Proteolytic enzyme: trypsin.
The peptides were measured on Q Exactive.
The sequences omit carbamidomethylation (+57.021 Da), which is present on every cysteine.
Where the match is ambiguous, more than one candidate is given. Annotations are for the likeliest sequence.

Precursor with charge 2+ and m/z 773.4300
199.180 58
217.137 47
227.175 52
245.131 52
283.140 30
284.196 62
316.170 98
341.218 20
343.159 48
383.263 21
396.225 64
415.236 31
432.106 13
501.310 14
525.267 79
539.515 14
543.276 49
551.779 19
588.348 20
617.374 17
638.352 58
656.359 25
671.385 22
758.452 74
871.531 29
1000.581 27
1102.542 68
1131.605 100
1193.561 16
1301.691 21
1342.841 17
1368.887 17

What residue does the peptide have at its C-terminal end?
It is lysine (K).

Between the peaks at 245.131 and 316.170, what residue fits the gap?
Subtraction gives 71.039, which matches the residue mass of alanine (A) (71.037).

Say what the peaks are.
y4 501.310
y5 +S 588.348
y7 +AV 758.452
y8 +L 871.531
y9 +E 1000.581
y10 +M 1131.605
b2 +LM 245.131
b3 +A 316.170
b4 +V 415.236
a2 217.137
int. LAV 284.196

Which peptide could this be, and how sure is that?
LMAVMELAVSRPTK (very strong, 99%)

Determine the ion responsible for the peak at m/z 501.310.
The peak at m/z 501.310 is y4: the last 4 residues (RPTK), charge 1+.